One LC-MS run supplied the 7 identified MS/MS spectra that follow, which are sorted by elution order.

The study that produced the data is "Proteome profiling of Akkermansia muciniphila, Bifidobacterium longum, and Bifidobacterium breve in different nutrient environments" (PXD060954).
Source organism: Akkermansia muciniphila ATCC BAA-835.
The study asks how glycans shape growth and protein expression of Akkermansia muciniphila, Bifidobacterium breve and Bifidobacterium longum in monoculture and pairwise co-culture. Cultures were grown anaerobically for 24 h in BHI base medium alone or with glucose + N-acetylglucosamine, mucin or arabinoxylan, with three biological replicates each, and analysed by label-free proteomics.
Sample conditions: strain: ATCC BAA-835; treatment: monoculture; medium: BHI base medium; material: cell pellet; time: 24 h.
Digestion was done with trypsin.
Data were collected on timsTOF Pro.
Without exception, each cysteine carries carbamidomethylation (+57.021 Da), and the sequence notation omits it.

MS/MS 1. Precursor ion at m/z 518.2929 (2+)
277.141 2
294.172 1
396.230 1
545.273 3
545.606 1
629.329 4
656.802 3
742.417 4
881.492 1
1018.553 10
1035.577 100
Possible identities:
* HRIPTGQAR, probability 90%
Taxon: Akkermansia muciniphila
Assignments:
m/z 1035.577: precursor
m/z 742.417: y7
m/z 629.329: y6
m/z 277.141: b2-NH3
m/z 881.492: y8-NH3
m/z 294.172: b2

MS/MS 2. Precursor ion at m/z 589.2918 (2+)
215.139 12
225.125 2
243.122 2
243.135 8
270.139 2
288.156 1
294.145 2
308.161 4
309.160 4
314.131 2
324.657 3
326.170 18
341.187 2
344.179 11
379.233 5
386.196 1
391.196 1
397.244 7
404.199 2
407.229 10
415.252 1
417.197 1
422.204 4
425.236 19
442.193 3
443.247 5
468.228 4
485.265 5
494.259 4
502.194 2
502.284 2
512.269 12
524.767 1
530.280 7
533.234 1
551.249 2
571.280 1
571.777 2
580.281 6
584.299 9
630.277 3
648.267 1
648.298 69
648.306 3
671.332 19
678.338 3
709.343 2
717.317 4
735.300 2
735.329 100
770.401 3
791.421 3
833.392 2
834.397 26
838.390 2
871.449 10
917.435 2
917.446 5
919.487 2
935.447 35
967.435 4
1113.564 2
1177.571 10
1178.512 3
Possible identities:
* EITVSPEQM(ox)K, probability 99%
Taxon: Akkermansia muciniphila
Assignments:
m/z 735.329: y6
m/z 935.447: y8
m/z 834.397: y7
m/z 425.236: b4-H2O
m/z 671.332: y6-CH4SO
m/z 326.170: b3-H2O
m/z 215.139: a2
m/z 512.269: b5-H2O
m/z 344.179: b3
m/z 1177.571: precursor
m/z 871.449: y8-CH4SO
m/z 584.299: y5-CH4SO
m/z 243.135: b2
m/z 530.280: b5
m/z 580.281: precursor-H2O(2+)
m/z 443.247: b4
m/z 717.317: y6-H2O
m/z 468.228: y8(2+)
m/z 422.204: y3
m/z 442.193: int(SPEQ)
m/z 648.306: y5
m/z 324.657: y5(2+)
m/z 770.401: y7-CH4SO
m/z 917.435: y8-H2O
m/z 294.145: y2
m/z 502.194: int(PEQM(ox))
m/z 225.125: b2-H2O
m/z 502.284: a5
m/z 314.131: int(SPE)
m/z 551.249: y4
m/z 288.156: int(TVS)
m/z 524.767: y9(2+)
m/z 533.234: y4-H2O
m/z 415.252: a4

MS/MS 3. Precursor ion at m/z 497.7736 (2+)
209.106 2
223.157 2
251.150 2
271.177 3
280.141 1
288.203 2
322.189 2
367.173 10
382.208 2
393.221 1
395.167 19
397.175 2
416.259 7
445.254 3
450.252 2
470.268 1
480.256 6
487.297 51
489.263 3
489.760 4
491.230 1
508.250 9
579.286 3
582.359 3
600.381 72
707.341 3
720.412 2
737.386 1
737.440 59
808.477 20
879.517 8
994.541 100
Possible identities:
* DAAHIAQLR, probability 99%
Taxon: Akkermansia muciniphila
Assignments:
m/z 994.541: precursor
m/z 600.381: y5
m/z 737.440: y6
m/z 487.297: y4
m/z 808.477: y7
m/z 395.167: b4
m/z 367.173: a4
m/z 508.250: b5
m/z 879.517: y8
m/z 416.259: y3
m/z 480.256: a5
m/z 489.263: precursor-NH3(2+)
m/z 579.286: b6
m/z 707.341: b7
m/z 271.177: y2-NH3
m/z 223.157: int(HI-CO)
m/z 322.189: int(AHI)
m/z 720.412: y6-NH3
m/z 288.203: y2
m/z 251.150: int(HI)
m/z 470.268: y4-NH3
m/z 393.221: int(AAHI)
m/z 280.141: int(AAH)

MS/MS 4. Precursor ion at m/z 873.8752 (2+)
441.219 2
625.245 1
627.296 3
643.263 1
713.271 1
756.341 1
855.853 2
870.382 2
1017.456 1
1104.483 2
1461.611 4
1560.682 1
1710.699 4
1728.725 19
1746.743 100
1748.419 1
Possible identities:
* EGVNNESFNEWHER, probability 90%
Taxon: Akkermansia muciniphila
Assignments:
m/z 1746.743: precursor
m/z 1461.611: y11
m/z 627.296: y4
m/z 1104.483: y8
m/z 870.382: y6
m/z 441.219: y3
m/z 643.263: b6
m/z 1017.456: y7
m/z 756.341: y5
m/z 1560.682: y12
m/z 713.271: b7-NH3

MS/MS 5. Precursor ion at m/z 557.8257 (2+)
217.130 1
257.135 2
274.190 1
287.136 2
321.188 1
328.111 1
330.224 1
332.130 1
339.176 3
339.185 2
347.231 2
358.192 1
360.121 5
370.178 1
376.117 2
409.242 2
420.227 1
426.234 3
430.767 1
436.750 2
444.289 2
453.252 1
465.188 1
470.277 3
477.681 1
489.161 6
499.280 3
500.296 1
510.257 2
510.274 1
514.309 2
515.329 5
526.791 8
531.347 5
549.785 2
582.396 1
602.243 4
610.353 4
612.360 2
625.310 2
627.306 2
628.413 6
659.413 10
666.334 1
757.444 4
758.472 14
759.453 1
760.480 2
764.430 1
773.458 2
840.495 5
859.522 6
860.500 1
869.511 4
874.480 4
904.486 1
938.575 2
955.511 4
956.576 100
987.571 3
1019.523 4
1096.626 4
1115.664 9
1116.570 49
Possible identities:
* SAPTVQAILSK, probability 99%
Taxon: Akkermansia muciniphila
Assignments:
m/z 956.576: y9
m/z 758.472: y7
m/z 659.413: y6
m/z 859.522: y8
m/z 531.347: y5
m/z 610.353: int(PTVQAI)
m/z 470.277: y9-NH3(2+)
m/z 426.234: int(PTVQ)
m/z 938.575: y9-H2O
m/z 514.309: y10(2+)
m/z 347.231: y3

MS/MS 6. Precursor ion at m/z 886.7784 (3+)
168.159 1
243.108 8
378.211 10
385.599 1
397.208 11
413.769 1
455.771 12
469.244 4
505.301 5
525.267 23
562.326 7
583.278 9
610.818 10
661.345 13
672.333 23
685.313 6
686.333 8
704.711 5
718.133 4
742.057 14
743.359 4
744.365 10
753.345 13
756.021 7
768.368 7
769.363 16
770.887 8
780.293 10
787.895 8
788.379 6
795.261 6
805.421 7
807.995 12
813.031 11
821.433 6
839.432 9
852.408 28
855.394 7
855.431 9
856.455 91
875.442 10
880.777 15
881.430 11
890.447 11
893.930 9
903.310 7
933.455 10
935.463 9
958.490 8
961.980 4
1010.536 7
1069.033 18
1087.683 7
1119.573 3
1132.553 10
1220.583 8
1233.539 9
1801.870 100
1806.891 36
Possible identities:
* ANPLEFAIPGIEGETSVENQGSSLAK, probability 90%
Taxon: Akkermansia muciniphila
Assignments:
m/z 856.455: b8
m/z 525.267: b5
m/z 672.333: b6
m/z 880.777: precursor-H2O(3+)
m/z 397.208: int(PGIE)
m/z 610.818: y12(2+)
m/z 378.211: b4-H2O
m/z 933.455: y9
m/z 583.278: int(PGIEGE)
m/z 839.432: b8-NH3
m/z 958.490: y19(2+)
m/z 768.368: y15(2+)
m/z 562.326: y6
m/z 1010.536: b10
m/z 505.301: y5
m/z 743.359: b7
m/z 1119.573: y11

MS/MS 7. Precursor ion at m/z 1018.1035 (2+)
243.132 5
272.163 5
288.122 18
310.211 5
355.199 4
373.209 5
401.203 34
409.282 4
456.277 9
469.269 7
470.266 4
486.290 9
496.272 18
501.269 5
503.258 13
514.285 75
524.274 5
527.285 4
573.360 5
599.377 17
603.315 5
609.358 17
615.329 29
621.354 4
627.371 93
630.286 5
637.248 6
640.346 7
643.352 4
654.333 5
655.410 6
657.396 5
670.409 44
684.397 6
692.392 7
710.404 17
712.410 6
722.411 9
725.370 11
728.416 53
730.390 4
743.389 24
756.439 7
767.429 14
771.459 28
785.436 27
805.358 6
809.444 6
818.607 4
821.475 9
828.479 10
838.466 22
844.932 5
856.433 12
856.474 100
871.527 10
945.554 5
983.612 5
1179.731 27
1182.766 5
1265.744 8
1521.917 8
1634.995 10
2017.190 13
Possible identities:
* TGEIILTGAPVIVTPDVIVK, probability 99%
Taxon: Akkermansia muciniphila
Assignments:
m/z 856.474: b9
m/z 627.371: b6
m/z 514.285: b5
m/z 728.416: b7
m/z 670.409: y6
m/z 401.203: b4
m/z 771.459: y7
m/z 1179.731: y11
m/z 785.436: b8
m/z 838.466: b9-H2O
m/z 288.122: b3
m/z 496.272: b5-H2O
m/z 710.404: b7-H2O
m/z 609.358: b6-H2O
m/z 599.377: a6
m/z 767.429: b8-H2O
m/z 828.479: a9
m/z 1634.995: y16
m/z 486.290: a5
m/z 1521.917: y15
m/z 373.209: a4
m/z 310.211: int(PVI)
m/z 983.612: y9
m/z 243.132: int(EI)
m/z 573.360: y5
m/z 409.282: int(PVIV)